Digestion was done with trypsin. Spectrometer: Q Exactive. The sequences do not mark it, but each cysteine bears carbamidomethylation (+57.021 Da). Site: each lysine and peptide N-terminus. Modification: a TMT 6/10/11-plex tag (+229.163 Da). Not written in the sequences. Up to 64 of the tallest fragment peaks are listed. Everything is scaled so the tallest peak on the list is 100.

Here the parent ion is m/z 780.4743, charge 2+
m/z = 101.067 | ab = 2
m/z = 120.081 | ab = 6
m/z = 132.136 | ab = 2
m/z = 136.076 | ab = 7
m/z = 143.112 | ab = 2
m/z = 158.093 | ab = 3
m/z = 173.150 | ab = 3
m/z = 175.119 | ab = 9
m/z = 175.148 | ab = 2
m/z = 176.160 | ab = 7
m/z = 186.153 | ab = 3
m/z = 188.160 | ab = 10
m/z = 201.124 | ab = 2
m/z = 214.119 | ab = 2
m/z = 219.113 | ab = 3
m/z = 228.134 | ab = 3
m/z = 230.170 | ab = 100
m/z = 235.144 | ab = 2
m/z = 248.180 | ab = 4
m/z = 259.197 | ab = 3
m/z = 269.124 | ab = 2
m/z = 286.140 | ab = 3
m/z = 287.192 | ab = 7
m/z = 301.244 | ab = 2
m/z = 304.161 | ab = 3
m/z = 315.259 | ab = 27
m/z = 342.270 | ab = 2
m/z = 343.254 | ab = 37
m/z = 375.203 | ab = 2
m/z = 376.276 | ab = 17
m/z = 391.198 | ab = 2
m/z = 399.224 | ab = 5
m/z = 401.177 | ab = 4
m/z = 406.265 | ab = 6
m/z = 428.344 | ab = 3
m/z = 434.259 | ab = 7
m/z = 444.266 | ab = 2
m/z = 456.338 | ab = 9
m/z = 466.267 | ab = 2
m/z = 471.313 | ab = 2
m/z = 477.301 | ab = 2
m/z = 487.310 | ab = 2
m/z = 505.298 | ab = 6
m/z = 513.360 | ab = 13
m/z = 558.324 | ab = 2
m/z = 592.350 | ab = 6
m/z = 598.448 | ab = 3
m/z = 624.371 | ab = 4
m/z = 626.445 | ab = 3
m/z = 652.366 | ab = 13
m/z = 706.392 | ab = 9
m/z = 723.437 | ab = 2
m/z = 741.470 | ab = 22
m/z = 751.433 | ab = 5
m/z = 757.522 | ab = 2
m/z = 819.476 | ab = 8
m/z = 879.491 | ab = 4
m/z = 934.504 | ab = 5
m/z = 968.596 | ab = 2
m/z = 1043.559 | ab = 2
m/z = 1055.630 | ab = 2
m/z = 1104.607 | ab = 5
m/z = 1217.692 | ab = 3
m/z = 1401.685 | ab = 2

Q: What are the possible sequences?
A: IIGIDINSEK [near certain]

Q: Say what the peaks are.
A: y1 376.276 | y3 592.350 | y4 706.392 | y5 819.476 | y6 934.504 | y8 1104.607 | y9 1217.692 | b1 343.254 | b2 456.338 | b3 513.360 | b4 626.445 | b5 741.470 | b7 968.596 | b8 1055.630 | y2-H2O 487.310 | a1 315.259 | a2 428.344 | a4 598.448 | GID internal 286.140 | IGID internal 399.224 | cleaved tag 230.170

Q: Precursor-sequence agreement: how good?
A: The m/z calculates to 780.4741, so the error is +0.3 ppm.

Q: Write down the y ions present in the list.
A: y1, y3, y4, y5, y6, y8 and y9.

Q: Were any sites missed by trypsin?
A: Count: 0.